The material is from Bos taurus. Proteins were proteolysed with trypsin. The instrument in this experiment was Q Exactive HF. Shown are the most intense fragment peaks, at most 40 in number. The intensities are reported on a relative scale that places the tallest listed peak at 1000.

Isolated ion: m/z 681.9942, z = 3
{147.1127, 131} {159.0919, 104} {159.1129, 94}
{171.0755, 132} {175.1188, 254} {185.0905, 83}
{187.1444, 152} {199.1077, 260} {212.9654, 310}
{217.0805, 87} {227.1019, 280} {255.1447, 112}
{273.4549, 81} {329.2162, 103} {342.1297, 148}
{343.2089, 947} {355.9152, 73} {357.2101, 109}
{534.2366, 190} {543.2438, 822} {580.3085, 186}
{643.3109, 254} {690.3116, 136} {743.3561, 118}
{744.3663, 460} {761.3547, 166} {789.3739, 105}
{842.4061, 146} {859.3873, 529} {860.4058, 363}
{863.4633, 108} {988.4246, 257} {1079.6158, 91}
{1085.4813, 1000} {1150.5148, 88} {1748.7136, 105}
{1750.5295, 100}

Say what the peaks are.
y1+ +R = 175.12; y3+ +PA = 343.21; y6+ +GQD = 643.31; y7+ +T = 744.37; y8+ +D = 859.39; y9+ +E = 988.42; y10+ +P = 1085.48; y10++ = 543.24; b4+ = 357.21; b7+ +SMD = 690.31; b8+ +V = 789.37; b9+ +A = 860.41; y10-H2O++ = 534.24; b9-H2O+ = 842.41; a2+ = 159.11; a4+ = 329.22; int. PE-CO = 199.11; int. DT = 217.08; int. PE = 227.10; int. PED = 342.13

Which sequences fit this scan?
VSGISMDVAVPEDTGQDPAR
Match confidence: confident

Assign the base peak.
Ion: y10+. m/z: 1085.4813. Corresponds to the last 10 residues (PEDTGQDPAR), charge 1+.

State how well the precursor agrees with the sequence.
Using the theoretical m/z of 681.9932, one obtains an error of +1.4 ppm.